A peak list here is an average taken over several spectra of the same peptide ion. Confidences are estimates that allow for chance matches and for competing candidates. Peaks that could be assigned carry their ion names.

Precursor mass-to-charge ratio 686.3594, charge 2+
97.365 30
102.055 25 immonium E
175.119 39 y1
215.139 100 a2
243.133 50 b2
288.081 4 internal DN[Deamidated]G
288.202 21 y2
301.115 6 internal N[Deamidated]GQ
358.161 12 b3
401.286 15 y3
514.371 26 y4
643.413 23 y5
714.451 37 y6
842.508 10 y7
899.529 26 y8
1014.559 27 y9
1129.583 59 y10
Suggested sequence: LEDN[Deamidated]GQAELILR
Certainty: 0.99
PTMs: deamidation on N4
Calculated mass: 1370.7042 Da
Matched intensity: 94%
Protein match: Transcriptional regulatory protein BtsR (btsR, P0AFT5)
Protein's organism: Escherichia coli

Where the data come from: Organism of origin: Escherichia coli. Fragmentation mode: HCD.